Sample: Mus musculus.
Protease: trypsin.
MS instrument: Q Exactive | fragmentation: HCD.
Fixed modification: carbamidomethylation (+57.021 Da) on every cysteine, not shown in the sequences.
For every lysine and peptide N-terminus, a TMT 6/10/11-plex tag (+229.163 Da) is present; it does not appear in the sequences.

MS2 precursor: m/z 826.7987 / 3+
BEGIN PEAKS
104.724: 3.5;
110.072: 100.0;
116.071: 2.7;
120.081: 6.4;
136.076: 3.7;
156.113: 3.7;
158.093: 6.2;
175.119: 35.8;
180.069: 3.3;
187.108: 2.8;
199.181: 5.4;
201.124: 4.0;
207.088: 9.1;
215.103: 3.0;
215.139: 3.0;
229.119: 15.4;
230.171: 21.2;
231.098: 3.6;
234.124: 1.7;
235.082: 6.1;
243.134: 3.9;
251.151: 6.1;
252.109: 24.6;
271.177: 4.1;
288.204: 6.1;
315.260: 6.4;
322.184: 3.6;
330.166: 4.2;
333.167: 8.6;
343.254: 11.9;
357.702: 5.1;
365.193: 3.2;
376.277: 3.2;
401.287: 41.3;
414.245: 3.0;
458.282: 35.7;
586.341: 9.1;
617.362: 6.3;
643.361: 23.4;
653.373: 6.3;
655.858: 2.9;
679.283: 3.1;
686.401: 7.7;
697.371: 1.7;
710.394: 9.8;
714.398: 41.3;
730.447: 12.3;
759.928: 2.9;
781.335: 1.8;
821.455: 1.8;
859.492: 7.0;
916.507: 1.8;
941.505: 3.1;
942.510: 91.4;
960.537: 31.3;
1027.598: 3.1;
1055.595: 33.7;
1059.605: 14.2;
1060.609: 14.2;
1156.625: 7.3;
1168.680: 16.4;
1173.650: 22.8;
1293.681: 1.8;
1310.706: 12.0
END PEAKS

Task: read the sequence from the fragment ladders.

The precursor is at m/z 826.7987, its charge is 3+, and its neutral mass is 2477.374 Da.

y ions read from the C-terminal end; the starting point is water plus a proton (19.018):
y1 175.119: +156.101 = R
y2 288.204: +113.085 = L/I
y3 401.287: +113.083 = L/I
y5 617.362: +216.075 = a gap that may be D + T, or E + S (this step gives no order)
y6 730.447: +113.085 = L/I
y7 859.492: +129.045 = E
y8 960.537: +101.045 = T
y9 1059.605: +99.068 = V
y10 1173.650: +114.045 = N
y11 1310.706: +137.056 = H
Spacing between the final y ion and MH+: 1167.68 = a stretch of undetermined residues

The b ions, taken from the N-terminus, build up from a proton (1.007):
b1 343.254: +342.247 = L/I with the terminal +229.16
b2 458.282: +115.028 = D
b3 586.341: +128.059 = Q
b4 643.361: +57.020 = G
b5 714.398: +71.037 = A
b7 942.510: +228.112 = a gap that may be D + L/I, or E + V, or M + P (this step gives no order)
b8 1055.595: +113.085 = L/I
b9 1168.680: +113.085 = L/I

These singly charged ions give only part of the sequence: LDQGA(228.112 Da)LLHNVTEL(216.075 Da)LLR. Each L may be isoleucine.

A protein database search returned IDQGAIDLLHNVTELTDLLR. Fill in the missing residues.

The gap of 228.112 is ID, calculated 228.111.
The gap of 216.075 is TD, calculated 216.075.
Its calculated mass is 2477.369 Da, and the precursor gives 2477.374.

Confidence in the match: confident
Ions assigned: 175.12 y1; 288.20 y2; 401.29 y3; 617.36 y5; 730.45 y6; 859.49 y7; 960.54 y8; 1059.61 y9; 1173.65 y10; 1310.71 y11; 655.86 y11^2; 343.25 b1; 458.28 b2; 586.34 b3; 643.36 b4; 714.40 b5; 942.51 b7; 1055.60 b8; 1168.68 b9; 653.37 b10^2; 710.39 b11^2; 759.93 b12^2; 158.09 y1-17; 271.18 y2-17; 1156.63 y10-17; 1293.68 y11-17; 697.37 b5-17; 315.26 a1; 686.40 a5; 1027.60 a8; 201.12 int(VT); 215.14 int(LT); 229.12 int(ID); 231.10 int(TE); 243.13 int(EL); 251.15 int(LH); 252.11 int(HN); 330.17 int(VTE); 365.19 int(LHN); 110.07 immonium H; 230.17 tag ion; 1060.61 y9 iso1